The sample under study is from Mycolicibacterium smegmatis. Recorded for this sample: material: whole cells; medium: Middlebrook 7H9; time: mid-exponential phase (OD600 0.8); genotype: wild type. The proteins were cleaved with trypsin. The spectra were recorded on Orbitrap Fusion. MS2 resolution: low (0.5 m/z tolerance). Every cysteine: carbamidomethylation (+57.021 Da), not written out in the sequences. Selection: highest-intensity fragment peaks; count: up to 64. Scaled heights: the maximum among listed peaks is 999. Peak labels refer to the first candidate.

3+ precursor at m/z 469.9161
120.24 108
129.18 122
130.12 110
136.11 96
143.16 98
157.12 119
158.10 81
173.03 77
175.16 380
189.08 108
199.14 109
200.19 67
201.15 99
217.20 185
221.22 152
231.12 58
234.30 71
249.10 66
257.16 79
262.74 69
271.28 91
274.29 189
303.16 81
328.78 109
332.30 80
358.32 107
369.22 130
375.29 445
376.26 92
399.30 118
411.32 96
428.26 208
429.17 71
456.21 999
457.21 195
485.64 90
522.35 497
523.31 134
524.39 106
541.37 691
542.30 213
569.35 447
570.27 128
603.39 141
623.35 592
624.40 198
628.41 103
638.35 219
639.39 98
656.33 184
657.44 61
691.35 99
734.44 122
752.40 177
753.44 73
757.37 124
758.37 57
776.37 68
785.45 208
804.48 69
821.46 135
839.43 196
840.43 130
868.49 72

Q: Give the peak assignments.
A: y1+ +R (175.16), y2+ +V (274.29), y3+ +T (375.29), y4+ +F (522.35), y5+ +T (623.35), y6+ +E (752.40), y7+ +S (839.43), b2++ +RQ (143.16), b4+ +GG (399.30), b5+ +G (456.21), b6+ +I (569.35), b7+ +S (656.33), b7++ (328.78), b8+ +E (785.45), y1-H2O+ (157.12), y6-H2O+ (734.44), y7-H2O+ (821.46), b7-H2O+ (638.35), b9-H2O+ (868.49), a1+ (129.18), a5+ (428.26), imm F (120.24), y3+ isotope (376.26), b5+ isotope (457.21), y4+ isotope (523.31), b6+ isotope (570.27), y5+ isotope (624.40), b7-H2O+ isotope (639.39), b7+ isotope (657.44), y6+ isotope (753.44), y7+ isotope (840.43)

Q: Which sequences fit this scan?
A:
  RQGGGISETFTVR | 99%

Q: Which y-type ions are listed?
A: y1, y2, y3, y4, y5, y6 and y7.